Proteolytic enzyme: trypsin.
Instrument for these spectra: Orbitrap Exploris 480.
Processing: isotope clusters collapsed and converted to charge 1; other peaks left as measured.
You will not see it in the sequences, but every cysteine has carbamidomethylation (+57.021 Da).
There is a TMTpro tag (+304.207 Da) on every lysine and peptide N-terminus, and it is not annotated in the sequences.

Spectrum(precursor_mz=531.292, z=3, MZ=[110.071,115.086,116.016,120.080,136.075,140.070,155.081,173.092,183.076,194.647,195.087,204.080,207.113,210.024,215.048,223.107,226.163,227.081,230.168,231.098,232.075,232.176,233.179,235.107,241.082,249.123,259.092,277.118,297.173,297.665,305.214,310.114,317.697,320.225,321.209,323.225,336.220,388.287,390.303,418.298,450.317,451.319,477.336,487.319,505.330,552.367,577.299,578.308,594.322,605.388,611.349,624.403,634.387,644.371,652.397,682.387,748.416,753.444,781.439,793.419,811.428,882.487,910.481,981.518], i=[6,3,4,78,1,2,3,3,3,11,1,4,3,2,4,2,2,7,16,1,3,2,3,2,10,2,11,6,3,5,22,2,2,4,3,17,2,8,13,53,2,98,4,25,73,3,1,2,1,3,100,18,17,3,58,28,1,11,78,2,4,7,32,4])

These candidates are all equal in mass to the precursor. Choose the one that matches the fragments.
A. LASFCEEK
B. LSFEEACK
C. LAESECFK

B

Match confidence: 0.99
Ions assigned: imm F at 120.08 | internal-AC-CO at 204.08 | internal-SF-CO at 207.11 | y1++ at 226.16 | internal-EE-CO at 231.10 | internal-AC at 232.08 | internal-SF at 235.11 | internal-EE-H2O at 241.08 | internal-FE-CO at 249.12 | internal-EE at 259.09 | internal-FE at 277.12 | y2-NH3++ at 297.67 | tag ion at 305.21 | a1 at 390.30 | b1 at 418.30 | y1 at 451.32 | a2 at 477.34 | b2-H2O at 487.32 | b2 at 505.33 | y2-NH3 at 594.32 | y2 at 611.35 | a3 at 624.40 | b3-H2O at 634.39 | b3 at 652.40 | y3 at 682.39 | a4 at 753.44 | b4 at 781.44 | y4-H2O at 793.42 | y4 at 811.43 | a5 at 882.49 | b5 at 910.48 | b6 at 981.52